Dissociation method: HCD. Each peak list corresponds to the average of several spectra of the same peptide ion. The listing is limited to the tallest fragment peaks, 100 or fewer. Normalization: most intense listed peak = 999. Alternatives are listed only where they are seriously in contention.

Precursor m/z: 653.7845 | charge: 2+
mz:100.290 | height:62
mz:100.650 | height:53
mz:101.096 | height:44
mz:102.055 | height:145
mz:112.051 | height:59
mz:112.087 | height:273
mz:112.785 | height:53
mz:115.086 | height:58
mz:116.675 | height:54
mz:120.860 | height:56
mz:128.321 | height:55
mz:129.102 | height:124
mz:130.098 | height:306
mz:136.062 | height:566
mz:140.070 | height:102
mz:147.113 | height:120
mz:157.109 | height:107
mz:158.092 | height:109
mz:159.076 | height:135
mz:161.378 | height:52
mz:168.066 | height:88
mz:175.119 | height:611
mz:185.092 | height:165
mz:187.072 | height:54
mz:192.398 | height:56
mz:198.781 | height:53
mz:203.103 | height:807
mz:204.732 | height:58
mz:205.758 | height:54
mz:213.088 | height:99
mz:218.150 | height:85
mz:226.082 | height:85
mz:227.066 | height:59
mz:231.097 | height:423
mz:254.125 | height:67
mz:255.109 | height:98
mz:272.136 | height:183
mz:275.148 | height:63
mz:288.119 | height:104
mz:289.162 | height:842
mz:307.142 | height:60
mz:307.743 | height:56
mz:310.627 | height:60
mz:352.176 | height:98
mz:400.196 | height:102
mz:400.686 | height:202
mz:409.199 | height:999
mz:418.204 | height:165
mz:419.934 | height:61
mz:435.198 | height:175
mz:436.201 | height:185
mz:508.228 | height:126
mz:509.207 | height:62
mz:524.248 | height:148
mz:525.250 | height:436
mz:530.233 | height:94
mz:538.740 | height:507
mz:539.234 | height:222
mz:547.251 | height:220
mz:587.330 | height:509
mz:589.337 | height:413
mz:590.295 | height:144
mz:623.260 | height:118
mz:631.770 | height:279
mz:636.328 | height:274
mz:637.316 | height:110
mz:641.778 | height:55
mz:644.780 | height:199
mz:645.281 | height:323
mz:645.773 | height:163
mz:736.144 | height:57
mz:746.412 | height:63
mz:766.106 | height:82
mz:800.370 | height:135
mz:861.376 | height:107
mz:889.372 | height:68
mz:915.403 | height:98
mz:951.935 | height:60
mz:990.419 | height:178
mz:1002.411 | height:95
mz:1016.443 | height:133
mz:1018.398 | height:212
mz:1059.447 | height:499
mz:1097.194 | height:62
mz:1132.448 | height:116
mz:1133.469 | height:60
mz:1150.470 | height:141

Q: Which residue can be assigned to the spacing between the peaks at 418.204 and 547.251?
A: The difference is 129.047, which corresponds to glutamate (E), residue mass 129.043.

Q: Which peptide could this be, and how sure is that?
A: TEGSDNREENR
Reliability: 0.99

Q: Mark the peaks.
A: 409.199 y6^2, 289.162 y2, 203.103 a2, 175.119 y1, 538.740 y9^2, 1059.447 y9-NH3, 231.097 b2, 112.087 imm(R-NH3), 539.234 y9^2 13C, 547.251 y4, 1018.398 b9, 400.686 y6-NH3^2, 644.780 precursor-H2O^2, 272.136 y2-NH3, 990.419 a9, 418.204 y3, 102.055 imm(E), 800.370 y6-NH3, 159.076 internal EG-CO, 1132.448 b10, 158.092 y1-NH3, 157.109 y1-H2O, 861.376 a8, 288.119 b3, 400.196 y3-H2O, 213.088 b2-H2O, 352.176 y5^2, 1002.411 y8-NH3, 889.372 b8, 1133.469 b10 13C, 187.072 internal EG

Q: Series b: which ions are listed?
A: b2, b3, b8, b9 and b10.

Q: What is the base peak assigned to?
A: Peak m/z 409.199 -> y6^2: the last 6 residues (NREENR), charge 2+.

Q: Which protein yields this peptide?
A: Ribonuclease E (rne, P21513), residues 630 to 640.